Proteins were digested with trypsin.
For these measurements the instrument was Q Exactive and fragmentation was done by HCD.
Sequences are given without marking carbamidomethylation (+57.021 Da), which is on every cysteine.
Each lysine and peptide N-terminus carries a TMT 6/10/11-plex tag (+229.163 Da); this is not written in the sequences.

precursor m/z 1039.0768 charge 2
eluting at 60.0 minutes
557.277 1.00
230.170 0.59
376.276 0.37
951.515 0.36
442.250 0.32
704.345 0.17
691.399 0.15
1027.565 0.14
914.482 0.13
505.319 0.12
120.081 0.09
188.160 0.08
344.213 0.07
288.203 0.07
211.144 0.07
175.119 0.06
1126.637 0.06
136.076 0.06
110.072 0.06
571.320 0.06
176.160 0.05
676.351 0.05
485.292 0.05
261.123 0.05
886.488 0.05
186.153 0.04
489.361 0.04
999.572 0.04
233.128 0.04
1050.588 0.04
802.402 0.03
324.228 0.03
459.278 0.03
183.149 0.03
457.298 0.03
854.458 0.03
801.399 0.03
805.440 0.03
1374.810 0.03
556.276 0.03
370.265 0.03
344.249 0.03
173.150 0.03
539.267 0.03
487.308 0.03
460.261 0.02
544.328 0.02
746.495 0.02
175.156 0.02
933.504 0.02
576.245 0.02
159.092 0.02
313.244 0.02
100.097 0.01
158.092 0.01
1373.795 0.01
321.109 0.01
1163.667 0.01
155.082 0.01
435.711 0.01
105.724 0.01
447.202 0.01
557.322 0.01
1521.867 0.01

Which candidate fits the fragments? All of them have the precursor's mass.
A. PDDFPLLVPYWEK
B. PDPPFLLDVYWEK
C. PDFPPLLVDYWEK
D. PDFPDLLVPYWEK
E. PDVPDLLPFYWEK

Answer: A
Tally of matched b and y ions: 15 for A, 5 for B, 5 for C, 12 for D and 5 for E.

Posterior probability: 0.99
Interpreted peaks: {"557.277": "b(3)", "230.170": "tag ion", "376.276": "y(1)", "951.515": "y(5)", "442.250": "b(2)", "704.345": "b(4)", "691.399": "y(3)", "1027.565": "b(7)", "914.482": "b(6)", "505.319": "y(2)", "120.081": "immonium F", "211.144": "int PL", "1126.637": "b(8)", "136.076": "immonium Y", "676.351": "a(4)", "261.123": "int PY", "886.488": "a(6)", "999.572": "a(7)", "233.128": "int PY-CO", "1050.588": "y(6)", "324.228": "int PLL", "183.149": "int PL-CO", "854.458": "y(4)", "801.399": "b(5)", "539.267": "b(3)-H2O", "487.308": "y(2)-H2O", "933.504": "y(5)-H2O", "576.245": "int PYWE", "159.092": "immonium W", "1373.795": "y(9)", "1163.667": "y(7)", "447.202": "int PYW"}